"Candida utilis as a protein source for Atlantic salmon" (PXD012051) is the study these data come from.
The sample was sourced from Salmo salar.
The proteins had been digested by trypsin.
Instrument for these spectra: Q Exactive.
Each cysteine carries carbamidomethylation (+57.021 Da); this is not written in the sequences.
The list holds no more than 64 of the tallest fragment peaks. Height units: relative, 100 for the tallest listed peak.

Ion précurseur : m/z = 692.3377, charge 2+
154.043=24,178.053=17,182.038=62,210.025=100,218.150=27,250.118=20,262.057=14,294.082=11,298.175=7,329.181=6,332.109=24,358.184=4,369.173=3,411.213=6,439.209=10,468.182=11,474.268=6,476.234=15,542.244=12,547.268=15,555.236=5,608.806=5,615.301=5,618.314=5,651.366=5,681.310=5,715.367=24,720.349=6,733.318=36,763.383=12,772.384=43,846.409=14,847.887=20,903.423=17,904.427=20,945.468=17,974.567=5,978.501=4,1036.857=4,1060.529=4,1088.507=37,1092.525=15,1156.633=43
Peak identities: [(476.234, "y4"), (733.318, "y6 +PC"), (846.409, "y7 +L"), (945.468, "y8 +V"), (615.301, "y10²⁺ +HF"), (439.209, "b4"), (651.366, "b6 +VL"), (411.213, "a4")]
Ranked matches:
#1 PGHFVLPCAEEK	firm, 99%
Formula: C62H94N16O18S
Calculated monoisotopic mass: 1382.6653 Da
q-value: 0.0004
From protein: Albumin 2 (alb2, Q03156)
Location: 464-475
Measured neutral mass: 1382.661 Da
Peptide ends: one end was not made by the enzyme
Residues whose order the peaks leave open: P1-G2, H3-F4, P7-C8, A9-K12